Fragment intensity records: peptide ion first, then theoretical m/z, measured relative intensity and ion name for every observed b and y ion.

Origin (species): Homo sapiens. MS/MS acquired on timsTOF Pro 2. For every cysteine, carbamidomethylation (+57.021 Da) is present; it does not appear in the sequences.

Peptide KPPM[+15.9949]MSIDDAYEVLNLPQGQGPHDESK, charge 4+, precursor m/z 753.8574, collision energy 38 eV
449.207 5034 = y8^2
541.747 9574 = y10^2
590.273 6523 = y11^2
646.815 4892 = y12^2
697.802 8866 = b12^2
703.837 4680 = y13^2
760.379 9999 = y14^2
769.348 3618 = y7
801.400 4255 = b7
803.878 5673 = b14^2
809.913 7519 = y15^2
860.900 5175 = b15^2
954.428 4043 = y9
955.966 4609 = y17^2
1031.454 5390 = b9
1082.486 5034 = y10
1106.511 5175 = y20^2
1122.537 5107 = b20^2
1179.539 4892 = y11
1265.554 1986 = b11
1292.623 1844 = y12
1394.597 3901 = b12

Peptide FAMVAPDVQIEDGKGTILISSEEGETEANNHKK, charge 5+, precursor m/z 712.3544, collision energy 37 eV
350.153 3010 = b3
356.198 3332 = y6^2
449.222 3979 = b4
520.259 3010 = b5
526.310 3225 = y4
564.276 5375 = y10^2
628.797 7797 = y11^2
640.353 3818 = y5
693.318 5053 = y12^2
711.390 5375 = y6
732.339 3764 = b7
736.834 9462 = y13^2
780.350 9516 = y14^2
830.406 6396 = b16^2
831.407 2795 = b8
836.892 9999 = y15^2
840.432 5429 = y7
886.948 5751 = b17^2
893.434 4194 = y16^2
941.480 3171 = y8
943.490 3386 = b18^2
959.466 3278 = b9
1000.500 3979 = y18^2
1029.011 2956 = y19^2
1070.522 1236 = y9
1072.550 1720 = b10
1121.569 5537 = y21^2
1127.544 3818 = y10
1256.587 4140 = y11
1300.146 4140 = y24^2
1364.175 1022 = y25^2

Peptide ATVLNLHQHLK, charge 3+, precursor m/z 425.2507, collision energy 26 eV
260.197 2885 = y2
385.245 2348 = b4
388.232 3657 = y6^2
397.256 5639 = y3
445.254 1410 = y7^2
501.796 6005 = y8^2
507.778 4665 = b9^2
525.314 3457 = y4
551.330 8525 = y9^2
564.320 2617 = b10^2
601.854 4597 = y10^2
662.373 9999 = y5
775.457 3054 = y6
889.500 5668 = y7
1002.584 1811 = y8

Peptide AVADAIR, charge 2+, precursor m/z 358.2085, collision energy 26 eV
288.203 5000 = y2
359.240 5356 = y3
474.267 5117 = y4
545.304 9999 = y5
644.373 4404 = y6

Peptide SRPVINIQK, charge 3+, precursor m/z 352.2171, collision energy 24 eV
275.171 484 = y2
341.193 4516 = b3
388.255 6127 = y3
440.262 9999 = b4
502.298 4892 = y4
553.346 6557 = b5
615.382 645 = y5
667.389 4838 = b6
714.451 4248 = y6
780.473 2795 = b7

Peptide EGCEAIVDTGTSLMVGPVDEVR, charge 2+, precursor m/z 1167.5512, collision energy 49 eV
274.187 2632 = y2
347.102 1308 = b3
476.145 1651 = b4
518.257 2414 = y4
547.182 2663 = b5
617.325 1090 = y5
660.266 4423 = b6
714.378 2695 = y6
759.334 6044 = b7
771.400 9999 = y7
870.468 5185 = y8
874.361 1277 = b8
975.409 2585 = b9
1001.508 1666 = y9
1032.430 1449 = b10
1114.593 2134 = y10
1133.478 1090 = b11
1201.625 452 = y11
1220.510 1277 = b12
1302.672 1511 = y12
1333.594 1993 = b13
1359.694 716 = y13
1460.741 1293 = y14
1464.635 1246 = b14
1563.703 156 = b15
1575.768 592 = y15
1620.724 701 = b16
1674.837 1075 = y16